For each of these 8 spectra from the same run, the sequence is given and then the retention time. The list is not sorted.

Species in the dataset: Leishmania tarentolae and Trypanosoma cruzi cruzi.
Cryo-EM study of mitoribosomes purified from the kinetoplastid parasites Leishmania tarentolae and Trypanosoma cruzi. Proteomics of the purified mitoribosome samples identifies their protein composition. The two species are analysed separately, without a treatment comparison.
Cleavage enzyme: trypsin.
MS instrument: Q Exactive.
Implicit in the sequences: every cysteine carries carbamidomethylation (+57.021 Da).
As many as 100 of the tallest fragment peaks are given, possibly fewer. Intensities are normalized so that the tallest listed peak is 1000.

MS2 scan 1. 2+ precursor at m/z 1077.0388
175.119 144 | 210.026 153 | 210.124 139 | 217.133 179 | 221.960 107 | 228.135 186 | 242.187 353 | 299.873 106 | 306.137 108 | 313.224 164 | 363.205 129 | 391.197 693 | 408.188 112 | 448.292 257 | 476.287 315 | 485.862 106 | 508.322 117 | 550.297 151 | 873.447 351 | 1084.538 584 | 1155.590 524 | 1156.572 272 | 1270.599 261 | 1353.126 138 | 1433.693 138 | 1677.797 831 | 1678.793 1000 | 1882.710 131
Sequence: LKAYPFYDAPNPPEFVER 99%
Labelled peaks: 175.12 = y1 | 550.30 = y4 | 873.45 = y7 | 1084.54 = y9 | 1155.59 = y10 | 1270.60 = y11 | 1677.80 = y14 | 242.19 = b2 | 313.22 = b3 | 476.29 = b4 | 448.29 = a4 | 363.21 = int KAY | 1678.79 = y14 iso1
tR = 121.3 min

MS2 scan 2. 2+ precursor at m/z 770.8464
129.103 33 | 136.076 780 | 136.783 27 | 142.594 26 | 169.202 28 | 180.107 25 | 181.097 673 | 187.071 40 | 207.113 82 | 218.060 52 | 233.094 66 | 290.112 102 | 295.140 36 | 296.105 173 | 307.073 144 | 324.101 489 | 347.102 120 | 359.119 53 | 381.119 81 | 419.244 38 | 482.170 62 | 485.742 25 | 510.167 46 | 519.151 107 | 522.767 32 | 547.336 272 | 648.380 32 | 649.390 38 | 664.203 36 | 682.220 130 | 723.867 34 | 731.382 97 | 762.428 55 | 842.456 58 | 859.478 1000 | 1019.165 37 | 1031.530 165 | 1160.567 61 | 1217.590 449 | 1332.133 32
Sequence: YCGEGDPNTPFRK 99%
Labelled peaks: 547.34 = y4 | 648.38 = y5 | 762.43 = y6 | 859.48 = y7 | 1031.53 = y9 | 1160.57 = y10 | 1217.59 = y11 | 324.10 = b2 | 381.12 = b3 | 510.17 = b4 | 682.22 = b6 | 129.10 = y1-H2O | 842.46 = y7-NH3 | 664.20 = b6-H2O | 296.11 = a2 | 482.17 = a4 | 187.07 = int GE | 218.06 = int CG | 347.10 = int CGE | 359.12 = int GEGD | 136.08 = imm Y
tR = 54.6 min

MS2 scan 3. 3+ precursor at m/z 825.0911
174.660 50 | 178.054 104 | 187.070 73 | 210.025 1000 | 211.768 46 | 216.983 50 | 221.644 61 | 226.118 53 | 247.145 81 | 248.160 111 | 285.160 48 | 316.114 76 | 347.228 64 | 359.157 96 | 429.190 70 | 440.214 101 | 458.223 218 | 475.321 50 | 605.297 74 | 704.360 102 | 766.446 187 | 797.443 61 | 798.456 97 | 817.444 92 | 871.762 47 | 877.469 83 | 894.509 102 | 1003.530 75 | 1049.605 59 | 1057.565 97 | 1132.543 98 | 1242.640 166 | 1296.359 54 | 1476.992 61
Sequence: DDKVFVIGEEVGQYQGAYKVTK 99%
Labelled peaks: 248.16 = y2 | 347.23 = y3 | 475.32 = y4 | 766.45 = y7 | 894.51 = y8 | 1057.57 = y9 | 1242.64 = y11 | 359.16 = b3 | 458.22 = b4 | 605.30 = b5 | 704.36 = b6 | 817.44 = b7 | 1132.54 = b10 | 877.47 = y8-NH3 | 440.21 = b4-H2O | 187.07 = int GE | 247.15 = int VF | 316.11 = int GEE
tR = 115.8 min

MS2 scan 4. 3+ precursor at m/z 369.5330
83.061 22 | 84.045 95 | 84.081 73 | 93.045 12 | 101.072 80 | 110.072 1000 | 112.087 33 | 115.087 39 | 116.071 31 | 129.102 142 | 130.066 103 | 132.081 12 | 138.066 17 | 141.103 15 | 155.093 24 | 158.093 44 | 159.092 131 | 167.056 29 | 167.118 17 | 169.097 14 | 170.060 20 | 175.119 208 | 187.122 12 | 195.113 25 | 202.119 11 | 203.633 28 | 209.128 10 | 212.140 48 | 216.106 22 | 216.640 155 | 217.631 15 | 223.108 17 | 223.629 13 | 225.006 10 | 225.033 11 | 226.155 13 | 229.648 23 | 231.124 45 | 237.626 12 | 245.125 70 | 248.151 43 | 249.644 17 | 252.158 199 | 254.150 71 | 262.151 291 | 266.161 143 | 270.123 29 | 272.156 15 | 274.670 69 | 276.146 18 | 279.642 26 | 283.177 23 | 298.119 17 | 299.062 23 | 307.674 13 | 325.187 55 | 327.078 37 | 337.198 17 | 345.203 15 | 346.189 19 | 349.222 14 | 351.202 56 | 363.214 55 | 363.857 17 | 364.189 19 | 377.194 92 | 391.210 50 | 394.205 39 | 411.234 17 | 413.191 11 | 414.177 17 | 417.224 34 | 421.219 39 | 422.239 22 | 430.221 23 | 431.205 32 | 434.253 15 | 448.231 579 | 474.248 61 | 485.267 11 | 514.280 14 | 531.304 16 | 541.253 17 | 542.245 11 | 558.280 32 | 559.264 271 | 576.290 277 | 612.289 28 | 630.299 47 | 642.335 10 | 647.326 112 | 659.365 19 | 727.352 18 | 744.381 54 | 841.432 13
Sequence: HKPPAQWSR 99%
Labelled peaks: 175.12 = y1 | 262.15 = y2 | 448.23 = y3 | 576.29 = y4 | 647.33 = y5 | 744.38 = y6 | 841.43 = y7 | 421.22 = y7++ | 485.27 = y8++ | 266.16 = b2 | 363.21 = b3 | 531.30 = b5 | 659.37 = b6 | 158.09 = y1-NH3 | 245.13 = y2-NH3 | 430.22 = y3-H2O | 431.21 = y3-NH3 | 216.11 = y3-NH3++ | 558.28 = y4-H2O | 559.26 = y4-NH3 | 279.64 = y4-H2O++ | 630.30 = y5-NH3 | 727.35 = y6-NH3 | 248.15 = b2-H2O | 345.20 = b3-H2O | 346.19 = b3-NH3 | 514.28 = b5-NH3 | 642.34 = b6-NH3 | 363.86 = prec-NH3+++ | 141.10 = int PA-CO | 167.12 = int PP-CO | 169.10 = int PA | 195.11 = int PP | 226.16 = int KP | 84.05 = imm Q-NH3 | 84.08 = imm K-NH3 | 101.07 = imm Q | 110.07 = imm H | 112.09 = imm R-NH3 | 159.09 = imm W | 364.19 = prec-NH3+++ iso1
tR = 28.3 min

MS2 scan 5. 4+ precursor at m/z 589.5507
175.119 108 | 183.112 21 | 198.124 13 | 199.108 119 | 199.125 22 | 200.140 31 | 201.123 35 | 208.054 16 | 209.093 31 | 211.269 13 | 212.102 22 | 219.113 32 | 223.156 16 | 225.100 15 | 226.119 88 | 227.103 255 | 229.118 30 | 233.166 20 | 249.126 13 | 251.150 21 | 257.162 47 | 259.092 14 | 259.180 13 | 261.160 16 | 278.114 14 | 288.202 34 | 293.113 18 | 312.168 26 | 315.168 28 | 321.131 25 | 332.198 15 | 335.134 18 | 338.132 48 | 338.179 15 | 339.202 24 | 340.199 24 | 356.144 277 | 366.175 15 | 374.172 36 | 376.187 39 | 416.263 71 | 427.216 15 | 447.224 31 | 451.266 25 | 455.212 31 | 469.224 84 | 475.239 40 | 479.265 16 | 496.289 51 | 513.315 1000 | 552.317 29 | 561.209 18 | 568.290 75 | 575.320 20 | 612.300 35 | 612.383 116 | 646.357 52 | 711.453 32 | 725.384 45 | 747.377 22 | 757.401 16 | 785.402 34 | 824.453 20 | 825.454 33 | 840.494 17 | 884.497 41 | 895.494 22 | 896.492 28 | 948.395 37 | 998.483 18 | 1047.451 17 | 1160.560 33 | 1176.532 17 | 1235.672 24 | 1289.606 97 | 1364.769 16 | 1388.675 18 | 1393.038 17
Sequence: MSHLVKWDYEPEEVVPQLR 99%
Labelled peaks: 175.12 = y1 | 288.20 = y2 | 416.26 = y3 | 513.32 = y4 | 257.16 = y4++ | 612.38 = y5 | 711.45 = y6 | 840.49 = y7 | 356.14 = b3 | 469.22 = b4 | 568.29 = b5 | 1160.56 = b9 | 1289.61 = b10 | 496.29 = y4-NH3 | 338.13 = b3-H2O | 198.12 = int PQ-CO | 199.11 = int EP-CO | 201.12 = int EV-CO | 209.09 = int EP-H2O | 223.16 = int HL-CO | 225.10 = int SH | 226.12 = int PQ | 227.10 = int EP | 229.12 = int EV | 251.15 = int HL | 259.09 = int EE | 293.11 = int YE | 339.20 = int PQL | 455.21 = int PEEV
Looks chimeric with: AKDIFAVPEFPNKAVLHNWR (4+, m/z 588.82): 200.14 = b2 | 315.17 = b3 | 475.24 = y3 | 575.32 = b5 | 612.30 = y4 | 646.36 = b6 | 725.38 = y5 | 824.45 = y6 | 895.49 = y7
tR = 120.3 min

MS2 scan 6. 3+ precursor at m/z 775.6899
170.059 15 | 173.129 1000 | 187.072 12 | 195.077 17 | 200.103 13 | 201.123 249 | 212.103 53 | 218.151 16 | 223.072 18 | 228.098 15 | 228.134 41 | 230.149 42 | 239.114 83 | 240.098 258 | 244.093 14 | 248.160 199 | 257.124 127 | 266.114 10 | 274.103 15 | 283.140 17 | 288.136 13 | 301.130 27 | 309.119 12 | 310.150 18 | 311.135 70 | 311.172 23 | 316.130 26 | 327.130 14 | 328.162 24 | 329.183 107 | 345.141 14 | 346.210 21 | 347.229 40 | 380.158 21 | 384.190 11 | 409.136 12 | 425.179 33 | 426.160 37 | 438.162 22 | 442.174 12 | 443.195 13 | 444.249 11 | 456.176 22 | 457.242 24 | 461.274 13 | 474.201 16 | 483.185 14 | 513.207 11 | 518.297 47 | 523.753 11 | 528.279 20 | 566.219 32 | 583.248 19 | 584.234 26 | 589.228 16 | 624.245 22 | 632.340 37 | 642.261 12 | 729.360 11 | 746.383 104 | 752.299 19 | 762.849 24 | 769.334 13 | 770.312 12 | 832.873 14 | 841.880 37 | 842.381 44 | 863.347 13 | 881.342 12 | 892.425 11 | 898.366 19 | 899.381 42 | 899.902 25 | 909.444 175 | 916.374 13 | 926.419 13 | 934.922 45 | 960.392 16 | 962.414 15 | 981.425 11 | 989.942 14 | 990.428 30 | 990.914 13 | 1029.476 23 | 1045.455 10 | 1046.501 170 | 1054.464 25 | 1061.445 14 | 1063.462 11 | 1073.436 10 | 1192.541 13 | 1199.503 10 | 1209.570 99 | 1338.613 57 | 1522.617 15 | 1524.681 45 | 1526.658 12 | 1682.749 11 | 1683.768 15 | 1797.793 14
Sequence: TVQQADGTWEYHYNNGNVTK 99%
Labelled peaks: 248.16 = y2 | 347.23 = y3 | 461.27 = y4 | 518.30 = y5 | 632.34 = y6 | 746.38 = y7 | 909.44 = y8 | 1046.50 = y9 | 523.75 = y9++ | 1209.57 = y10 | 1338.61 = y11 | 1524.68 = y12 | 762.85 = y12++ | 1682.75 = y14 | 841.88 = y14++ | 1797.79 = y15 | 934.92 = y16++ | 201.12 = b2 | 329.18 = b3 | 457.24 = b4 | 528.28 = b5 | 230.15 = y2-H2O | 444.25 = y4-NH3 | 729.36 = y7-NH3 | 892.43 = y8-NH3 | 1029.48 = y9-NH3 | 1192.54 = y10-NH3 | 832.87 = y14-H2O++ | 989.94 = y17-H2O++ | 990.43 = y17-NH3++ | 1054.46 = y18-NH3++ | 311.17 = b3-H2O | 173.13 = a2 | 187.07 = int AD | 200.10 = int QA | 228.13 = int VQ | 244.09 = int ADG | 257.12 = int QQ | 274.10 = int DGT | 288.14 = int TW | 301.13 = int YH | 316.13 = int WE | 328.16 = int QQA | 345.14 = int ADGT | 474.20 = int GTWE | 842.38 = y14++ iso1
tR = 80.1 min

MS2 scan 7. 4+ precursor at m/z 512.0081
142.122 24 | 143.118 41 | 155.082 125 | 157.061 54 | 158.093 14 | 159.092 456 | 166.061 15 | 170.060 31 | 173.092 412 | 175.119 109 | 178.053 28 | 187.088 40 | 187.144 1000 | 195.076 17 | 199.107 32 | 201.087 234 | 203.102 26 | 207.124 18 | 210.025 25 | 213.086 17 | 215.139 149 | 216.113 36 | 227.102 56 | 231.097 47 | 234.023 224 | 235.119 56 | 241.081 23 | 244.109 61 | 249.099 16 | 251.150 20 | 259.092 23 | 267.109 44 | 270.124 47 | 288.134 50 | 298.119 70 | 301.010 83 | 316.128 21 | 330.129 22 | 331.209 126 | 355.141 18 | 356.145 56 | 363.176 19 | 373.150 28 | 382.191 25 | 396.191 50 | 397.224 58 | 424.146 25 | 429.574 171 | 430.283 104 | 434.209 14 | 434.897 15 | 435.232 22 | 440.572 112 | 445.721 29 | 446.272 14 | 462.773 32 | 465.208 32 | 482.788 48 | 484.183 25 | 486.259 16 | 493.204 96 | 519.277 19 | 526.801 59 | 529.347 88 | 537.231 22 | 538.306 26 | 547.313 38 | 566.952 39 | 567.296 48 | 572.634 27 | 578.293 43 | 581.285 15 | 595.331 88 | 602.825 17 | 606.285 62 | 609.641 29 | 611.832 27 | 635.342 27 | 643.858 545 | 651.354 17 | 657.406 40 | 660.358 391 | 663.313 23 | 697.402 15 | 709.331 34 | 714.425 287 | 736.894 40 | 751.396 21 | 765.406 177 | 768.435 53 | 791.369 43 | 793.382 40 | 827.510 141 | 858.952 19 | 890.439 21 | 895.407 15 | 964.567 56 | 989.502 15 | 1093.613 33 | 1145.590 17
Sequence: AEEWGWPHQRPPQTGLR 99%
Labelled peaks: 175.12 = y1 | 446.27 = y4 | 768.44 = y7 | 462.77 = y8++ | 526.80 = y9++ | 595.33 = y10++ | 397.22 = y10+++ | 643.86 = y11++ | 429.57 = y11+++ | 736.89 = y12++ | 765.41 = y13++ | 572.63 = y14+++ | 201.09 = b2 | 330.13 = b3 | 158.09 = y1-NH3 | 635.34 = y11-NH3++ | 791.37 = b13-H2O++ | 173.09 = a2 | 355.14 = int EWG-H2O | 363.18 = int PHQ | 373.15 = int EWG | 519.28 = int PHQR | 159.09 = imm W
Looks chimeric with: TLPEEHLGQVVGVR (3+, m/z 511.95): 215.14 = b2 | 331.21 = y3 | 529.35 = y5 | 657.41 = y6 | 714.43 = y7 | 827.51 = y8 | 964.57 = y9 | 1093.61 = y10
tR = 86.7 min

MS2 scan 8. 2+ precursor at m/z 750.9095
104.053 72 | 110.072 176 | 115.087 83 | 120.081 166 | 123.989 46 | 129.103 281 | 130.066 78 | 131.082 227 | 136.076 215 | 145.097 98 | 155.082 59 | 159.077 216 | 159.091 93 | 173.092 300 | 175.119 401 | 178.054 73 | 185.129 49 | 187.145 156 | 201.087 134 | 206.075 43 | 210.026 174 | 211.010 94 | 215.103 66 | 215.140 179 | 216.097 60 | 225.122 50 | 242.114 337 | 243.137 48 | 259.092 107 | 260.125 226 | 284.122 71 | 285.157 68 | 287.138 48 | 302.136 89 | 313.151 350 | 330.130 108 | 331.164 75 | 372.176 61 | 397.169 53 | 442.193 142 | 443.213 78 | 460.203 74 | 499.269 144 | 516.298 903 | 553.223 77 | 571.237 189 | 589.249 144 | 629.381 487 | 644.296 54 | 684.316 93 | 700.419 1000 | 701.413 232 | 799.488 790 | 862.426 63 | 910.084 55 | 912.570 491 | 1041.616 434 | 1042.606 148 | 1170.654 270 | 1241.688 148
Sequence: SATAEELVALPLMR 99%
Labelled peaks: 175.12 = y1 | 516.30 = y4 | 629.38 = y5 | 700.42 = y6 | 799.49 = y7 | 912.57 = y8 | 1041.62 = y9 | 1170.65 = y10 | 1241.69 = y11 | 159.08 = b2 | 260.13 = b3 | 331.16 = b4 | 460.20 = b5 | 589.25 = b6 | 499.27 = y4-NH3 | 242.11 = b3-H2O | 313.15 = b4-H2O | 442.19 = b5-H2O | 571.24 = b6-H2O | 684.32 = b7-H2O | 131.08 = a2 | 145.10 = int AT-CO | 155.08 = int AT-H2O | 173.09 = int AT | 185.13 = int AL | 201.09 = int AE | 215.14 = int EL-CO | 225.12 = int EL-H2O | 243.14 = int EL | 259.09 = int EE | 302.14 = int TAE | 330.13 = int AEE | 372.18 = int EEL | 443.21 = int AEEL | 104.05 = imm M
tR = 131.6 min